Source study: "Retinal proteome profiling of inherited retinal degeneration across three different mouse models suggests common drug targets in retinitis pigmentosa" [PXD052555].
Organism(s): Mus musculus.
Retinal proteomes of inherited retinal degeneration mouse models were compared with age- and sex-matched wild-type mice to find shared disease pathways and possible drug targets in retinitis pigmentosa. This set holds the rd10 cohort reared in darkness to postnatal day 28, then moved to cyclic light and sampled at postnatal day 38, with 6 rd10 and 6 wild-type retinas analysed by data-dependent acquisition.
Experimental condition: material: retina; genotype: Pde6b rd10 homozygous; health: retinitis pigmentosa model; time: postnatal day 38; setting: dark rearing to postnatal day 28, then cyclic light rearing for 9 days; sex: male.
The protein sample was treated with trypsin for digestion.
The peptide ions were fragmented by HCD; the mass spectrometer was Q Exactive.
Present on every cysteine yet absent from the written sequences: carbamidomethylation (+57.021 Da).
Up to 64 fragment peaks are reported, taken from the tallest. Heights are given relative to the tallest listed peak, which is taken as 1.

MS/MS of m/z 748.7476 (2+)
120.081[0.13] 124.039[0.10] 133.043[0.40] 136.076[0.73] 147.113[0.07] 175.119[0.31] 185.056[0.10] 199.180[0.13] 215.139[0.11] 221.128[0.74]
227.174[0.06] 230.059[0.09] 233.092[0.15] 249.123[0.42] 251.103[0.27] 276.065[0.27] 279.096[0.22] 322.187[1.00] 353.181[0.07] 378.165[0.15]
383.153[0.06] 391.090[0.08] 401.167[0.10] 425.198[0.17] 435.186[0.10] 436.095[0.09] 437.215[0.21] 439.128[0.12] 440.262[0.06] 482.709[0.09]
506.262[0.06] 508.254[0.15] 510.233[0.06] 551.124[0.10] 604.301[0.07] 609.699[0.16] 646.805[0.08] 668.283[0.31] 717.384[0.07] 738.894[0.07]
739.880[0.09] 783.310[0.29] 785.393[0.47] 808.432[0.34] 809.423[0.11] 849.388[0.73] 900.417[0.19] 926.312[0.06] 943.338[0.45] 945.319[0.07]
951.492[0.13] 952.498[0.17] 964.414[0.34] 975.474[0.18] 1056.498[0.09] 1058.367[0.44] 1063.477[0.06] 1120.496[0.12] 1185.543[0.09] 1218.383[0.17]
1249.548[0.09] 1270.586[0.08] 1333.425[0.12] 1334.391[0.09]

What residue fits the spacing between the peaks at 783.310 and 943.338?
The step is 160.028; cysteine (C) with carbamidomethylation has residue mass 160.031 and matches it.

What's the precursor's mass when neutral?
Take the m/z, subtract 1.00728, multiply what remains by 2, and you get 1495.481 Da.

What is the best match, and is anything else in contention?
YDCDCDCADFR (0.99)

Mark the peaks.
y_1 = 175.119 | y_2 = 322.187 | y_3 = 437.215 | y_4 = 508.254 | y_5 = 668.283 | y_6 = 783.310 | y_7 = 943.338 | y_8 = 1058.367 | y_9++ = 609.699 | y_10 = 1333.425 | b_2 = 279.096 | b_3 = 439.128 | y_6-H2O++ = 383.153 | y_7-NH3 = 926.312 | a_2 = 251.103 | DC internal = 276.065 | DCD internal = 391.090 | CDC internal = 436.095 | DCDC internal = 551.124 | Imm-F = 120.081 | Imm-C(cam) = 133.043 | Imm-Y = 136.076
Apparently also in the isolation window: TFEGVDPQNTSM[Oxidation]R [z=2] - b_2 = 249.123 | b_3 = 378.165 | b_4 = 435.186 | y_4 = 510.233 | y_7 = 849.388 | y_8 = 964.414 | y_9 = 1063.477 | y_11 = 1249.548